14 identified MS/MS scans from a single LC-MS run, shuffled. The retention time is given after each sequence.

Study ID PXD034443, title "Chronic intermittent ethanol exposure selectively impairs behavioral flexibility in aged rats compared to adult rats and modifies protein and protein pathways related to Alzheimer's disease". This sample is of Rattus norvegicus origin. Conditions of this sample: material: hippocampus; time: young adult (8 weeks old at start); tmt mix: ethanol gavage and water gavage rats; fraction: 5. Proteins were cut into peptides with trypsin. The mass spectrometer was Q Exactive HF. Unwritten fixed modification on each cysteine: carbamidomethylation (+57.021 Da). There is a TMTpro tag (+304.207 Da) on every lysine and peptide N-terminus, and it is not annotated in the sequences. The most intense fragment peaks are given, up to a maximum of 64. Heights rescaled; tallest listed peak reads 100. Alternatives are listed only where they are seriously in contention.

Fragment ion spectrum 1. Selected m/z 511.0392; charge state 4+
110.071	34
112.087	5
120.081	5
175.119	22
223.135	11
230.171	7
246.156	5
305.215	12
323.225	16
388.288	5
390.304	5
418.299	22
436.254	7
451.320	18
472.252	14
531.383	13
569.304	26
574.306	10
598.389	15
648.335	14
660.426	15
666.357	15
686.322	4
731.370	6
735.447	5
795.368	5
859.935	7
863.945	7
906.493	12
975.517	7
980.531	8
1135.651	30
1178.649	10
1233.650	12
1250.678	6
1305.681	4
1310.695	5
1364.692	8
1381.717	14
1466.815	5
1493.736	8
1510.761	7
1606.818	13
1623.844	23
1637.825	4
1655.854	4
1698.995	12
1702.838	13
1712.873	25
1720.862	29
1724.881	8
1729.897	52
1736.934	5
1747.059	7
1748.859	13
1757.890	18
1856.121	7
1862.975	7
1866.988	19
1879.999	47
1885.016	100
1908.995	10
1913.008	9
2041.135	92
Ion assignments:
- 175.119: y_1 +R
- 223.135: y_3(2+) +NR
- 574.306: y_4 +E
- 1135.651: y_6 +KE
- 1250.678: y_7 +D
- 1381.717: y_8 +M
- 1510.761: y_9 +E
- 1623.844: y_10 +L
- 418.299: b_1 +I
- 531.383: b_2 +L
- 660.426: b_3 +E
- 906.493: b_5 +MD
- 686.322: y_5-17
- 1233.650: y_7-17
- 1364.692: y_8-17
- 1493.736: y_9-17
- 1606.818: y_10-17
- 390.304: a_1
- 2041.135: precursor
- 112.087: immonium R-17
- 305.215: intact tag
Peptide: ILEMDKEENRR
P(correct): 0.99
Next best: none close
Recorded at 50.1 min

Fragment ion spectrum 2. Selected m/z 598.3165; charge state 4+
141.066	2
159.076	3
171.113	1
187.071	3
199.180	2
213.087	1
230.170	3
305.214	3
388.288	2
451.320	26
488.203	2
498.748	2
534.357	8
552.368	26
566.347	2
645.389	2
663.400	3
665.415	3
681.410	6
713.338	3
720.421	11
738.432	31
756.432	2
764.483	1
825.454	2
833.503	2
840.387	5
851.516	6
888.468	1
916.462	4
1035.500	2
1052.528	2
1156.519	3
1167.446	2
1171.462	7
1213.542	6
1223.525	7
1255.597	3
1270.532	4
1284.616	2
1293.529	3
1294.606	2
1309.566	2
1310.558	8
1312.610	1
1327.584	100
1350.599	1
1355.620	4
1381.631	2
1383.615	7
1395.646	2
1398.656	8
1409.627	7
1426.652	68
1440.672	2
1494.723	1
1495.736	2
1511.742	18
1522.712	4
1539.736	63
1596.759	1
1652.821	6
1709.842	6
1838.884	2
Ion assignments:
- 451.320: y_1 +K
- 552.368: y_2 +T
- 681.410: y_3 +E
- 738.432: y_4 +G
- 851.516: y_5 +I
- 1052.528: b_6
- 1327.584: b_8 +CD
- 1426.652: b_9 +V
- 1539.736: b_10 +L
- 1652.821: b_11 +I
- 1709.842: b_12 +G
- 1838.884: b_13 +E
- 534.357: y_2-18
- 663.400: y_3-18
- 720.421: y_4-18
- 833.503: y_5-18
- 1035.500: b_6-17
- 1309.566: b_8-18
- 1310.558: b_8-17
- 1409.627: b_9-17
- 1522.712: b_10-17
- 1398.656: a_9
- 1511.742: a_10
- 159.076: int. GE-28
- 171.113: int. IG
- 187.071: int. GE
- 305.214: intact tag
Peptide: NGCRPYCDVLIGETK
P(correct): 0.99
Next best: none close
Further peaks fit a co-eluting peptide: HSVQCLVVDK/3 at m/z 598.35, with y_2 566.347, y_3 665.415, b_4 756.432, y_4 764.483, b_5 916.462
Recorded at 55.0 min

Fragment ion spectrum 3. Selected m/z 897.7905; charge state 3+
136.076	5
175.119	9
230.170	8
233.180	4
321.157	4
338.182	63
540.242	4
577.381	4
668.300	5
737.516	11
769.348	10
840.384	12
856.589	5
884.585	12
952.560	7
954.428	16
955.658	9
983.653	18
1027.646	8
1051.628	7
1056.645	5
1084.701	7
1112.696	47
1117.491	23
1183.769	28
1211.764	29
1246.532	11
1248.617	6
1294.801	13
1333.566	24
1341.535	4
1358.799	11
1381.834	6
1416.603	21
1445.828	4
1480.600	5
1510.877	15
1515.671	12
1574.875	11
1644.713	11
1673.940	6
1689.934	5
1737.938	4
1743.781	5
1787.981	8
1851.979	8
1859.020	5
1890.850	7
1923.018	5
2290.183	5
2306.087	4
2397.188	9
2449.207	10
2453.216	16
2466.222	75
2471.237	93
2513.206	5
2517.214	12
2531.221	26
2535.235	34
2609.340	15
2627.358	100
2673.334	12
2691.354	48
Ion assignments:
- 175.119: y_1 +R
- 338.182: y_2 +Y
- 540.242: y_4 +SD
- 668.300: y_5 +Q
- 769.348: y_6 +T
- 840.384: y_7 +A
- 954.428: y_8 +N
- 1117.491: y_9 +Y
- 1246.532: y_10 +E
- 1333.566: y_11 +S
- 1480.600: y_12 +M(ox)
- 737.516: b_1 +K
- 884.585: b_2 +F
- 983.653: b_3 +V
- 1112.696: b_4 +E
- 1211.764: b_5 +V
- 1358.799: b_6 +M(ox)
- 1445.828: b_7 +S
- 1574.875: b_8 +E
- 1737.938: b_9 +Y
- 1851.979: b_10 +N
- 1923.018: b_11 +A
- 321.157: y_2-17
- 1416.603: y_12-64
- 1515.671: y_13-64
- 1644.713: y_14-64
- 1743.781: y_15-64
- 1890.850: y_16-64
- 1294.801: b_6-64
- 1381.834: b_7-64
- 1510.877: b_8-64
- 1673.940: b_9-64
- 1787.981: b_10-64
- 1859.020: b_11-64
- 2290.183: b_15-64
- 856.589: a_2
- 955.658: a_3
- 1084.701: a_4
- 1183.769: a_5
- 2691.354: precursor
- 136.076: immonium Y
Peptide: KFVEVM(ox)SEYNATQSDYR
P(correct): 0.99
Next best: none close
Recorded at 65.2 min

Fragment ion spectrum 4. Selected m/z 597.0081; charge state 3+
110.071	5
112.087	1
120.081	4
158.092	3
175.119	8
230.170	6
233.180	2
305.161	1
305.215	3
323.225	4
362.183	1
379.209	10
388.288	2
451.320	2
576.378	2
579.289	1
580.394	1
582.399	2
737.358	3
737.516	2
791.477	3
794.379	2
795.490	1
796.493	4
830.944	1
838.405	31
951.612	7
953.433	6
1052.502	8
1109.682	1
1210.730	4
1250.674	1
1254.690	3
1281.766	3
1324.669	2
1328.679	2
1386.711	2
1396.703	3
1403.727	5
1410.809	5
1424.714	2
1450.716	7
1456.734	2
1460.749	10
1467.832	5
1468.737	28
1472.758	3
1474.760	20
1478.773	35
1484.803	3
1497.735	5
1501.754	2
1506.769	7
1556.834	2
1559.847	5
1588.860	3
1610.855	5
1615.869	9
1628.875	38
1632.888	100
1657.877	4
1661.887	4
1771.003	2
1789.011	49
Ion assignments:
- 175.119: y_1 +R
- 379.209: y_3 +GF
- 579.289: y_5 +AE
- 737.358: y_7 +GT
- 838.405: y_8 +T
- 953.433: y_9 +D
- 1052.502: y_10 +V
- 737.516: b_1 +K
- 951.612: b_3 +VD
- 1109.682: b_5 +TG
- 1210.730: b_6 +T
- 1281.766: b_7 +A
- 1410.809: b_8 +E
- 1467.832: b_9 +G
- 158.092: y_1-17
- 305.161: y_2-17
- 362.183: y_3-17
- 1789.011: precursor
- 112.087: immonium R-17
- 120.081: immonium F
- 305.215: intact tag
Peptide: KVDTGTAEGFR
P(correct): 0.99
Next best: none close
Recorded at 45.7 min

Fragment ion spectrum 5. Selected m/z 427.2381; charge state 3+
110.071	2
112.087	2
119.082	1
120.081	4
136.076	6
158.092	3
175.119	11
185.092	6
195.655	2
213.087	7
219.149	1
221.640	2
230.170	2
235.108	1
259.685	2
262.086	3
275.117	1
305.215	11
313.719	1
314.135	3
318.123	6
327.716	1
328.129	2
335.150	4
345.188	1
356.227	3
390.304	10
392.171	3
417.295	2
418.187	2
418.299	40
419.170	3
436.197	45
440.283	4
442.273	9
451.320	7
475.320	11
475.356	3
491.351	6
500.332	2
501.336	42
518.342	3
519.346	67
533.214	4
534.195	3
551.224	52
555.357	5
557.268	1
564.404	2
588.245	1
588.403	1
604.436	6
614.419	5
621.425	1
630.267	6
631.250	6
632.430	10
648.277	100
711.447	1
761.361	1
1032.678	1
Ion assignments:
- 175.119: y_1 +R
- 335.150: y_2 +C
- 436.197: y_3 +T
- 551.224: y_4 +D
- 648.277: y_5 +P
- 761.361: y_6 +L
- 418.299: b_1 +L
- 519.346: b_2 +T
- 632.430: b_3 +L
- 158.092: y_1-17
- 318.123: y_2-17
- 418.187: y_3-18
- 419.170: y_3-17
- 533.214: y_4-18
- 534.195: y_4-17
- 630.267: y_5-18
- 631.250: y_5-17
- 501.336: b_2-18
- 614.419: b_3-18
- 390.304: a_1
- 491.351: a_2
- 604.436: a_3
- 185.092: int. PD-28
- 213.087: int. PD
- 262.086: int. TC
- 314.135: int. PDT
- 112.087: immonium R-17
- 305.215: intact tag
Peptide: LTLPDTCR
P(correct): 0.99
Next best: none close
Recorded at 65.2 min

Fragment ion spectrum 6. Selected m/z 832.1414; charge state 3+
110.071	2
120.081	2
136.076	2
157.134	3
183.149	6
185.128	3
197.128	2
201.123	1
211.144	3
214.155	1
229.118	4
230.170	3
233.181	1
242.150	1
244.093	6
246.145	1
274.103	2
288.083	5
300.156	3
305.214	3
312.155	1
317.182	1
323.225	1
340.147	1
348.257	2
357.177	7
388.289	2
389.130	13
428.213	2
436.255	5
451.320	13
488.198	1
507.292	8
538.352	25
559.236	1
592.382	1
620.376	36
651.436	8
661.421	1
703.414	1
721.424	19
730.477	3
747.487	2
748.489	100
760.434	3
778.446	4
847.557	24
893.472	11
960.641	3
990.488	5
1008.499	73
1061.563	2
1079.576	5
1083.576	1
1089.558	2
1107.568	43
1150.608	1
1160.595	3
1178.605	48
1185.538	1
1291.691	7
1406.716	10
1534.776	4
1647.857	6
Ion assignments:
- 451.320: y_1 +K
- 538.352: y_2 +S
- 651.436: y_3 +L
- 748.489: y_4 +P
- 847.557: y_5 +V
- 960.641: y_6 +I
- 436.255: b_1 +M
- 507.292: b_2 +A
- 620.376: b_3 +I
- 721.424: b_4 +T
- 778.446: b_5 +G
- 893.472: b_6 +D
- 1008.499: b_7 +D
- 1107.568: b_8 +V
- 1178.605: b_9 +A
- 1291.691: b_10 +L
- 1406.716: b_11 +D
- 1534.776: b_12 +Q
- 1647.857: b_13 +I
- 730.477: y_4-18
- 703.414: b_4-18
- 760.434: b_5-18
- 990.488: b_7-18
- 1089.558: b_8-18
- 1160.595: b_9-18
- 592.382: a_3
- 1079.576: a_8
- 1150.608: a_9
- 157.134: int. AI-28
- 183.149: int. PL-28
- 185.128: int. AI
- 197.128: int. VP
- 201.123: int. LS
- 211.144: int. PL
- 214.155: int. QI-28
- 229.118: int. LD
- 242.150: int. QI
- 244.093: int. DQ
- 274.103: int. TGD
- 288.083: int. GDD
- 300.156: int. ALD
- 357.177: int. LDQ
- 389.130: int. TGDD
- 428.213: int. ALDQ
- 305.214: intact tag
Peptide: MAITGDDVALDQIVPLSK
P(correct): 0.99
Next best: none close
Recorded at 103.1 min

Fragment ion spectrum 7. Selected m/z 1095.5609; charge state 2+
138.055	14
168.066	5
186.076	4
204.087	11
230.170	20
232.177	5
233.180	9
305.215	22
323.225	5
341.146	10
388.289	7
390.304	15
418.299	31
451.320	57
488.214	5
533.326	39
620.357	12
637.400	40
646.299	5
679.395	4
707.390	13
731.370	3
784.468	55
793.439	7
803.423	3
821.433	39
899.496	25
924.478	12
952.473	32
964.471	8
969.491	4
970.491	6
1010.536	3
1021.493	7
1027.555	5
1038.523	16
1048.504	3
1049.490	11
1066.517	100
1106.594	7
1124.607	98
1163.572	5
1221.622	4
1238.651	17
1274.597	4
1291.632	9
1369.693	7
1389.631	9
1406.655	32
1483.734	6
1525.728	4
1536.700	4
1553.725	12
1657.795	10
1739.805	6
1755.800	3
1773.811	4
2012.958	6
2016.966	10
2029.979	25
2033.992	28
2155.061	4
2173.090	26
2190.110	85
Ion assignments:
- 451.320: y_1 +K
- 637.400: y_2 +W
- 784.468: y_3 +F
- 899.496: y_4 +D
- 1027.555: y_5 +Q
- 1124.607: y_6 +P
- 1238.651: y_7 +N
- 1369.693: y_8 +M
- 1483.734: y_9 +N
- 1657.795: y_11 +SS
- 418.299: b_1 +I
- 533.326: b_2 +D
- 620.357: b_3 +S
- 707.390: b_4 +S
- 821.433: b_5 +N
- 952.473: b_6 +M
- 1066.517: b_7 +N
- 1163.572: b_8 +P
- 1291.632: b_9 +Q
- 1406.655: b_10 +D
- 1553.725: b_11 +F
- 1739.805: b_12 +W
- 1010.536: y_5-17
- 1106.594: y_6-18
- 1221.622: y_7-17
- 1755.800: y_12-17
- 803.423: b_5-18
- 1048.504: b_7-18
- 1049.490: b_7-17
- 1274.597: b_9-17
- 1389.631: b_10-17
- 1536.700: b_11-17
- 390.304: a_1
- 679.395: a_4
- 793.439: a_5
- 924.478: a_6
- 1038.523: a_7
- 1525.728: a_11
- 2190.110: precursor
- 341.146: int. PQD
- 488.214: int. PQDF
- 305.215: intact tag
Peptide: IDSSNMNPQDFWK
P(correct): 0.99
Next best: none close
Recorded at 91.5 min

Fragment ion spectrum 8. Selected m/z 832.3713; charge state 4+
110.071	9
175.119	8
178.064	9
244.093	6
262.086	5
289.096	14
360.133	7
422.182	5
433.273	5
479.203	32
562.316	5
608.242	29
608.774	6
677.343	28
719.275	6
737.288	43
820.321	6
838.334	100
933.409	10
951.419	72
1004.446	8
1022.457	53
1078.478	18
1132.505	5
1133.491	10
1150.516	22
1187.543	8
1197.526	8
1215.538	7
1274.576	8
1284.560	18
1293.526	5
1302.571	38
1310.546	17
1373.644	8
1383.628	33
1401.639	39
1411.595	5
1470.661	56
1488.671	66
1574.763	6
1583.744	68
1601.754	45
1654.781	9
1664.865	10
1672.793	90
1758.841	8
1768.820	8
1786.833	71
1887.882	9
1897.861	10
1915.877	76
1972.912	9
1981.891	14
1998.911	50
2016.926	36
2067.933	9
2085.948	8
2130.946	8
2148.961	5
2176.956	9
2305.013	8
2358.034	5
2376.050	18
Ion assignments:
- 175.119: y_1 +R
- 422.182: y_3 +SC
- 479.203: y_4 +G
- 608.242: y_5 +E
- 737.288: y_6 +E
- 838.334: y_7 +T
- 951.419: y_8 +L
- 1022.457: y_9 +A
- 1150.516: y_10 +Q
- 1310.546: y_11 +C
- 1411.595: y_12 +T
- 433.273: b_1 +Q
- 562.316: b_2 +E
- 677.343: b_3 +D
- 1078.478: b_7
- 1215.538: b_8 +H
- 1302.571: b_9 +S
- 1401.639: b_10 +V
- 1488.671: b_11 +S
- 1601.754: b_12 +L
- 1672.793: b_13 +A
- 1786.833: b_14 +N
- 1915.877: b_15 +E
- 2016.926: b_16 +T
- 2176.956: b_17 +C
- 2305.013: b_18 +Q
- 2376.050: b_19 +A
- 719.275: y_6-18
- 820.321: y_7-18
- 933.409: y_8-18
- 1004.446: y_9-18
- 1132.505: y_10-18
- 1133.491: y_10-17
- 1293.526: y_11-17
- 1197.526: b_8-18
- 1284.560: b_9-18
- 1383.628: b_10-18
- 1470.661: b_11-18
- 1583.744: b_12-18
- 1654.781: b_13-18
- 1768.820: b_14-18
- 1897.861: b_15-18
- 1998.911: b_16-18
- 2358.034: b_19-18
- 1187.543: a_8
- 1274.576: a_9
- 1373.644: a_10
- 1758.841: a_14
- 1887.882: a_15
- 2148.961: a_17
- 244.093: int. NE
- 262.086: int. TC
- 289.096: int. CQ
- 360.133: int. CQA
- 110.071: immonium H
Peptide: QEDCPGSHSVSLANETCQALTEEGSCR
P(correct): 0.99
Next best: none close
Recorded at 60.7 min

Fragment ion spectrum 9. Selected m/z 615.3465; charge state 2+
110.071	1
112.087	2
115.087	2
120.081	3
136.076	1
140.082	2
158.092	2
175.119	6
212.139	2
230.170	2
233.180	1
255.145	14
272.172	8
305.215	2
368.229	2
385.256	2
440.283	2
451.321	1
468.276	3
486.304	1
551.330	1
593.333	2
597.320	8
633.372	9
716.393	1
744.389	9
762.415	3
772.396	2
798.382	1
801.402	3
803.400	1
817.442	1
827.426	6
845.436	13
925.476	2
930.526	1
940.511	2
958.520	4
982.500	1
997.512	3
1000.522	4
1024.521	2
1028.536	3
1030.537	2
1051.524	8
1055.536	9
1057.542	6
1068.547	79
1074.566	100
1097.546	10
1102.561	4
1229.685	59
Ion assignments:
- 175.119: y_1 +R
- 272.172: y_2 +P
- 385.256: y_3 +L
- 486.304: y_4 +T
- 633.372: y_5 +F
- 762.415: y_6 +E
- 468.276: b_1 +Y
- 597.320: b_2 +E
- 744.389: b_3 +F
- 845.436: b_4 +T
- 958.520: b_5 +L
- 158.092: y_1-17
- 255.145: y_2-17
- 368.229: y_3-17
- 827.426: b_4-18
- 940.511: b_5-18
- 440.283: a_1
- 716.393: a_3
- 817.442: a_4
- 930.526: a_5
- 1229.685: precursor
- 112.087: immonium R-17
- 120.081: immonium F
- 136.076: immonium Y
- 305.215: intact tag
Peptide: YEFTLPR
P(correct): 0.99
Next best: none close
Recorded at 76.5 min

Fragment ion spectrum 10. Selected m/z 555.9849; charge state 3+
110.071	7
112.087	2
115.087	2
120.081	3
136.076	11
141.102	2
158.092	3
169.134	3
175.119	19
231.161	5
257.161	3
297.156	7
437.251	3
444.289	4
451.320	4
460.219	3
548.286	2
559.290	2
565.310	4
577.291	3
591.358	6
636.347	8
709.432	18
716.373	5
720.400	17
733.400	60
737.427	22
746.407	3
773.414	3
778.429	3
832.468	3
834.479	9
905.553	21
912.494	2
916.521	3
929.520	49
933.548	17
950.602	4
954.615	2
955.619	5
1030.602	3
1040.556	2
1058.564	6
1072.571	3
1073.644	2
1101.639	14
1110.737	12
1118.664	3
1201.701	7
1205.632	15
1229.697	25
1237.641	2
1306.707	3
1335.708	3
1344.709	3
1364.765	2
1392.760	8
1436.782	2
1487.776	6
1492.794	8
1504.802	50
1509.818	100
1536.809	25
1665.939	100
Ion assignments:
- 175.119: y_1 +R
- 437.251: y_3 +YV
- 565.310: y_4 +Q
- 636.347: y_5 +A
- 733.400: y_6 +P
- 832.468: y_7 +V
- 929.520: y_8 +P
- 1058.564: y_9 +E
- 1205.632: y_10 +F
- 231.161: b_1(2+) +R
- 737.427: b_3 +FE
- 834.479: b_4 +P
- 933.548: b_5 +V
- 1030.602: b_6 +P
- 1101.639: b_7 +A
- 1229.697: b_8 +Q
- 1392.760: b_9 +Y
- 158.092: y_1-17
- 257.161: y_2-17
- 548.286: y_4-17
- 716.373: y_6-17
- 912.494: y_8-17
- 1040.556: y_9-18
- 591.358: b_2-17
- 720.400: b_3-17
- 916.521: b_5-17
- 709.432: a_3
- 905.553: a_5
- 1073.644: a_7
- 1201.701: a_8
- 1364.765: a_9
- 1665.939: precursor
- 297.156: int. PAQ
- 460.219: int. PAQY
- 559.290: int. PAQYV
- 112.087: immonium R-17
- 120.081: immonium F
- 136.076: immonium Y
Peptide: RFEPVPAQYVR
P(correct): 0.99
Next best: none close
Recorded at 56.0 min

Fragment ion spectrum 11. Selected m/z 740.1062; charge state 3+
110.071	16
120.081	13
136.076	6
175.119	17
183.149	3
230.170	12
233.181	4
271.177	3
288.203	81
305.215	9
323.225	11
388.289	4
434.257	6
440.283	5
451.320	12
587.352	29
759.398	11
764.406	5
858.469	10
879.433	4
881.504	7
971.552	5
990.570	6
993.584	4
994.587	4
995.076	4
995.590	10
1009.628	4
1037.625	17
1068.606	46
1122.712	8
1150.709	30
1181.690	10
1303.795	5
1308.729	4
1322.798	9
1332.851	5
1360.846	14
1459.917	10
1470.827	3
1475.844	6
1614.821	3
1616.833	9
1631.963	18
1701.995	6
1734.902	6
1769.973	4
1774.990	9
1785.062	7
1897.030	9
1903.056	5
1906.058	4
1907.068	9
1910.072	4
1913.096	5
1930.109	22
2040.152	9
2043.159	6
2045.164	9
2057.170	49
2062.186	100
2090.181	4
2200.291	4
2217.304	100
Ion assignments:
- 175.119: y_1 +R
- 288.203: y_2 +L
- 587.352: y_5 +AID
- 759.398: y_7 +GD
- 858.469: y_8 +V
- 971.552: y_9 +L
- 1068.606: y_10 +P
- 1181.690: y_11 +L
- 1785.062: y_14 +NGK
- 434.257: b_1 +E
- 1037.625: b_4 +NGK
- 1150.709: b_5 +L
- 1360.846: b_7 +PL
- 1459.917: b_8 +V
- 1631.963: b_10 +GD
- 271.177: y_2-17
- 1913.096: b_13-18
- 1009.628: a_4
- 1122.712: a_5
- 1332.851: a_7
- 305.215: intact tag
Peptide: ENGKLPLVGDAIDLR
P(correct): 0.99
Next best: none close
Recorded at 86.9 min

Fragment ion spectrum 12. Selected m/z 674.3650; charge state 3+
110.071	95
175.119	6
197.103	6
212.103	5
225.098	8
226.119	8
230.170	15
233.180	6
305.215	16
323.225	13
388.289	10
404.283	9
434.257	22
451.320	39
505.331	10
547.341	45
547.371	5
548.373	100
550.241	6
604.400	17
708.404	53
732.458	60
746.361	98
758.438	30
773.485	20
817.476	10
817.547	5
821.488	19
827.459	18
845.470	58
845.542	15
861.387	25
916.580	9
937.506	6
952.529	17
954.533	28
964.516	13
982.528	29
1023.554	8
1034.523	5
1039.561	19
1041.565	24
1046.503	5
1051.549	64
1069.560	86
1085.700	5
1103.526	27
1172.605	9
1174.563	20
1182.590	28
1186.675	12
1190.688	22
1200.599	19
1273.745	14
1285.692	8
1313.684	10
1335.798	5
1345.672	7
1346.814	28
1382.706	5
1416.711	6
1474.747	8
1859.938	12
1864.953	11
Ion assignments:
- 451.320: y_1 +K
- 548.373: y_2 +P
- 708.404: y_3 +C
- 821.488: y_4 +I
- 952.529: y_5 +M
- 1039.561: y_6 +S
- 1474.747: y_10
- 434.257: b_1 +E
- 547.341: b_2 +L
- 758.438: b_4 +PN
- 845.470: b_5 +S
- 982.528: b_6 +H
- 1069.560: b_7 +S
- 1200.599: b_8 +M
- 1313.684: b_9 +I
- 827.459: b_5-18
- 964.516: b_6-18
- 1051.549: b_7-18
- 1182.590: b_8-18
- 817.476: a_5
- 954.533: a_6
- 1041.565: a_7
- 1172.605: a_8
- 1285.692: a_9
- 197.103: int. SH-28
- 212.103: int. PN
- 225.098: int. SH
- 110.071: immonium H
- 305.215: intact tag
Peptide: ELPNSHSMICPK
P(correct): 0.99
Next best: none close
Recorded at 57.7 min

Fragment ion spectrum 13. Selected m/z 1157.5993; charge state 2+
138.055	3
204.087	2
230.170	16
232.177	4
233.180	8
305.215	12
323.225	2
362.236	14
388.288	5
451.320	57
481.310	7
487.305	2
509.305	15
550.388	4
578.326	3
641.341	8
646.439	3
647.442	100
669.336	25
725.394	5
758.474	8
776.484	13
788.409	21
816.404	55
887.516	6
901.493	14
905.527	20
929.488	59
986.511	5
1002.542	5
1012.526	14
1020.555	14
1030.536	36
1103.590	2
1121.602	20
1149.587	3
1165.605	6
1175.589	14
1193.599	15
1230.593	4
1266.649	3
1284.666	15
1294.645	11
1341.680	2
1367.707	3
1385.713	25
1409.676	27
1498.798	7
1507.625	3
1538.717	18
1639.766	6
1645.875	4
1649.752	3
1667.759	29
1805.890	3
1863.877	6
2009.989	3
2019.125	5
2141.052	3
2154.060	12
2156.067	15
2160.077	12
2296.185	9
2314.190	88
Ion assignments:
- 451.320: y_1 +K
- 550.388: y_2 +V
- 647.442: y_3 +P
- 776.484: y_4 +E
- 905.527: y_5 +E
- 1020.555: y_6 +D
- 1121.602: y_7 +T
- 1284.666: y_8 +Y
- 1385.713: y_9 +T
- 1498.798: y_10 +I
- 1645.875: y_11 +F
- 1805.890: y_12 +C
- 362.236: b_1 +G
- 509.305: b_2 +F
- 669.336: b_3 +C
- 816.404: b_4 +F
- 929.488: b_5 +I
- 1030.536: b_6 +T
- 1193.599: b_7 +Y
- 1294.645: b_8 +T
- 1409.676: b_9 +D
- 1538.717: b_10 +E
- 1667.759: b_11 +E
- 1863.877: b_13 +PV
- 758.474: y_4-18
- 887.516: y_5-18
- 1002.542: y_6-18
- 1103.590: y_7-18
- 1266.649: y_8-18
- 1367.707: y_9-18
- 1012.526: b_6-18
- 1175.589: b_7-18
- 1649.752: b_11-18
- 481.310: a_2
- 641.341: a_3
- 788.409: a_4
- 901.493: a_5
- 1165.605: a_7
- 1639.766: a_11
- 2314.190: precursor
- 305.215: intact tag
Peptide: GFCFITYTDEEPVK
P(correct): 0.99
Next best: none close
Recorded at 94.6 min

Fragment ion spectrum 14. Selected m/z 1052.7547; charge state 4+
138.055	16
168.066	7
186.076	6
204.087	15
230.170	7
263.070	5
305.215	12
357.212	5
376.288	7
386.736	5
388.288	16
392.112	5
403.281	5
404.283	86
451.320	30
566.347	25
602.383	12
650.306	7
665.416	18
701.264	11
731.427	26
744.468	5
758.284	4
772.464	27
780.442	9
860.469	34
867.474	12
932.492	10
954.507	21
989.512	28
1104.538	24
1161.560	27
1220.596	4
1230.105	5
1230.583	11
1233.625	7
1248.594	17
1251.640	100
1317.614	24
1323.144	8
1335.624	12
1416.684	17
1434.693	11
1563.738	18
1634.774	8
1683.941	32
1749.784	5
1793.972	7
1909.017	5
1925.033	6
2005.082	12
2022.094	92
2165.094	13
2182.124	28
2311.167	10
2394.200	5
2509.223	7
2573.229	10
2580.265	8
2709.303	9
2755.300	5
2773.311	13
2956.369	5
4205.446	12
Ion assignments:
- 451.320: y_1 +K
- 566.347: y_2 +D
- 665.416: y_3 +V
- 780.442: y_4 +D
- 867.474: y_5 +S
- 954.507: y_6 +S
- 1251.640: y_9 +PAE
- 1683.941: y_10 +K
- 1230.105: y_16(2+)
- 1323.144: y_18(2+) +AD
- 404.283: b_1 +V
- 602.383: b_3 +PT
- 731.427: b_4 +E
- 860.469: b_5 +E
- 989.512: b_6 +E
- 1104.538: b_7 +D
- 1161.560: b_8 +G
- 1248.594: b_9 +S
- 1335.624: b_10 +S
- 1434.693: b_11 +V
- 1563.738: b_12 +E
- 1634.774: b_13 +A
- 1233.625: y_9-18
- 1909.017: y_12-17
- 2005.082: y_13-18
- 1230.583: b_9-18
- 1317.614: b_10-18
- 1416.684: b_11-18
- 376.288: a_1
- 1220.596: a_9
- 263.070: int. DM(ox)
- 392.112: int. DM(ox)E
- 701.264: int. PTEEED
- 772.464: int. PNQK
- 305.215: intact tag
Peptide: VPTEEEDGSSVEADM(ox)ECPNQKPAESSDVDK
P(correct): 0.99
Next best: none close
Recorded at 60.8 min